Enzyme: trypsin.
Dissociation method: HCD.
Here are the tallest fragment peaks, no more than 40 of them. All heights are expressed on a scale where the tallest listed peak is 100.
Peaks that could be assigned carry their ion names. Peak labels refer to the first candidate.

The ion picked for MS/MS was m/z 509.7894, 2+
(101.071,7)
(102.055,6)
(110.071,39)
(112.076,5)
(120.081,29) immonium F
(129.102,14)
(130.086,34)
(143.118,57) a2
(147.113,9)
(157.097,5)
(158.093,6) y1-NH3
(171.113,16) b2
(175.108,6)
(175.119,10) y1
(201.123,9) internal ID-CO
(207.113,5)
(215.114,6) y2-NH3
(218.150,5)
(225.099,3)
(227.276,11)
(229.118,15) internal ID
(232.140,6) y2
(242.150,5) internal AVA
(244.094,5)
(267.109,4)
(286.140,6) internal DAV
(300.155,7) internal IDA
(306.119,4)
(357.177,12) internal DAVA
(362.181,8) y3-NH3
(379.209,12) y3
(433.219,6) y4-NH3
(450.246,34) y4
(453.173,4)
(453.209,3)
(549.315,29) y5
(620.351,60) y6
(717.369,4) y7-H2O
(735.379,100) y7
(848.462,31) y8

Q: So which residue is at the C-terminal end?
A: R (arginine).

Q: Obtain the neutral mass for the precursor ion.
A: Neutral mass = 2 × (m/z − 1.00728) = 1017.564 Da.

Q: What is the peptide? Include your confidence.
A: GLIDAVAFGR
Reliability: 99%

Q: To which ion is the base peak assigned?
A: Assignment for m/z 735.379: y7, i.e. the last 7 residues (DAVAFGR), charge 1+.

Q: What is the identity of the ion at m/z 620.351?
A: What appears at m/z 620.351 is y6, namely the last 6 residues (AVAFGR), charge 1+.

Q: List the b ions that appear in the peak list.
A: b2.

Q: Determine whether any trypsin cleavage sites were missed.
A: The peptide contains none.